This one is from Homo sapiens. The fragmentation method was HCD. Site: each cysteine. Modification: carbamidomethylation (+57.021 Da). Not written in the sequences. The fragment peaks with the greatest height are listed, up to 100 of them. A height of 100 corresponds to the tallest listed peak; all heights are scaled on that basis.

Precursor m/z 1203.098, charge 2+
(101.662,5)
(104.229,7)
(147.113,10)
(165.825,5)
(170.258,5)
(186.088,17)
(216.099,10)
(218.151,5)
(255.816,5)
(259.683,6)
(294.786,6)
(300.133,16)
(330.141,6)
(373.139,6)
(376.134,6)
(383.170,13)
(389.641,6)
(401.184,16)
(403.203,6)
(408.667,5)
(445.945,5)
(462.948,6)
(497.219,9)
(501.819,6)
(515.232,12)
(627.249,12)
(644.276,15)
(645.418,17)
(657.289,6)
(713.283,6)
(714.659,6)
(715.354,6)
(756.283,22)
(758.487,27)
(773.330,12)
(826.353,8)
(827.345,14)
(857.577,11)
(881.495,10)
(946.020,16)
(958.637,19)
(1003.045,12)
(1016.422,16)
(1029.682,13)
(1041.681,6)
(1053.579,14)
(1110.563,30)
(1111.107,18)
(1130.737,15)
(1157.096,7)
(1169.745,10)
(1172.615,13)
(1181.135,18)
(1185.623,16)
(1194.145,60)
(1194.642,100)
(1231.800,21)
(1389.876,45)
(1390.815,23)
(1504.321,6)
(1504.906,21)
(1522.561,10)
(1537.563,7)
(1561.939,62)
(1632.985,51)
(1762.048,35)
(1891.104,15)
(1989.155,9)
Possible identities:
1. ANNTNEEAGDGTTTATVLARSIAK, probability 0.90
Mods: none | Calculated monoisotopic mass: 2404.1830 Da | Intensity explained: 18% | Protein match: 60 kDa heat shock protein, mitochondrial (HSPD1, P10809) | Species: Homo sapiens | Order not fixed by the main ion series: A1-N2, N5-E6, E7-V17, L18-I22
Interpreted peaks: y1+ = 147.113 | b2+ = 186.088 | y2+ = 218.151 | b3+ = 300.133 | b4-H2O+ = 383.170 | b4+ = 401.184 | b5-H2O+ = 497.219 | b6-NH3+ = 627.249 | b6+ = 644.276 | b7-NH3+ = 756.283 | y7+ = 758.487 | y22++ = 1110.563